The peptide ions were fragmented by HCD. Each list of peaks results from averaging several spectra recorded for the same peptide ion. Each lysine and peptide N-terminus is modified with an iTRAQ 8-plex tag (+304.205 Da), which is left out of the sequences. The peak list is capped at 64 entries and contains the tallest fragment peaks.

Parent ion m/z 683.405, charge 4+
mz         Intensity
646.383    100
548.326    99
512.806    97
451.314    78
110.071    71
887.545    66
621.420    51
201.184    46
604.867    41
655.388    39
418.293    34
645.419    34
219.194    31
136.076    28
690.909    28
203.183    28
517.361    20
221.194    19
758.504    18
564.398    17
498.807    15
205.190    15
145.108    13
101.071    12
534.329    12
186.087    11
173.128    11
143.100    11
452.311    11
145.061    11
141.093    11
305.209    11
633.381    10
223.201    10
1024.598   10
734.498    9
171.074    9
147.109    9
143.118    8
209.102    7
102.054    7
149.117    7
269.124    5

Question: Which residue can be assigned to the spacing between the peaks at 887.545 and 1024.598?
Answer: Taking the difference yields 137.053, in agreement with histidine (H), residue mass 137.059.

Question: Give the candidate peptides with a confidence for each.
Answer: LVQIEHALTAVGSGQTSLGIK
Estimated probability: 99%

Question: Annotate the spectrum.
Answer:
- 451.314: y1
- 564.398: y2
- 621.420: y3
- 734.498: y4
- 418.293: b1
- 517.361: b2
- 645.419: b3
- 758.504: b4
- 887.545: b5
- 1024.598: b6
- 512.806: b6++
- 548.326: b7++
- 604.867: b8++
- 655.388: b9++
- 690.909: b10++
- 646.383: b9-H2O++
- 145.061: GS internal
- 186.087: GQ internal
- 209.102: HA internal
- 101.071: immonium Q
- 102.054: immonium E
- 110.071: immonium H
- 305.209: whole tag
- 452.311: y1 iso1

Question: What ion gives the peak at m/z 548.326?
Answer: It is b7++ at m/z 548.326: the first 7 residues (LVQIEHA), charge 2+.

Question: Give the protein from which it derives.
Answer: Proteasome subunit alpha type-2-A (PAB1, O23708), residues 19 to 39 (not unique: other genes encoding it, 1).